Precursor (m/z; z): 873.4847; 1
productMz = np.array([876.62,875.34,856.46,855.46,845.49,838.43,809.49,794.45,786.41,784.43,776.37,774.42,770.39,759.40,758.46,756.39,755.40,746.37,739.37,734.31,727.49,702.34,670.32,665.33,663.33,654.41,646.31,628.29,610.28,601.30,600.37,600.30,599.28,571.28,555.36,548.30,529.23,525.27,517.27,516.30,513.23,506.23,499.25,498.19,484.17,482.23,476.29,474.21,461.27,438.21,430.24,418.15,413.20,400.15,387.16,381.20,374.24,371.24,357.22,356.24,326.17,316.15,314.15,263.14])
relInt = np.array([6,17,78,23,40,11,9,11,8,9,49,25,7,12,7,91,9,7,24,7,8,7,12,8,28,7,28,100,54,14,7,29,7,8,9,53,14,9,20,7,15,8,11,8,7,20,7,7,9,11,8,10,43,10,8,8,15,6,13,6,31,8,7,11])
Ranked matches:
* PLDSSQKV | very strong
PTMs: none; Chemical formula: C37H64N10O14; Theoretical neutral mass: 872.4603 Da; Bond coverage: 6 of 7; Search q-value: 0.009; Order taken from the database: P1-L2
Annotation: 316.15 internal-LDS, 326.17 b3, 374.24 y3, 413.20 b4, 418.15 internal-DSSQ, 461.27 y4, 482.23 b5-H2O, 548.30 y5, 600.30 a6, 601.30 a6 iso1, 610.28 b6-H2O, 628.29 b6, 663.33 y6, 739.37 b7-NH3, 756.39 b7, 855.46 prec-H2O

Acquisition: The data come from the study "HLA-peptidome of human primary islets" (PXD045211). Sample: Homo sapiens. Recorded for this sample: material: pancreatic islets; clinical group: non-diabetic donor; treatment: none (untreated); extract: HLA class I-bound peptides (W6/32 immunoprecipitation). The peptides were not produced by a protease digestion step. Data acquired on timsTOF SCP.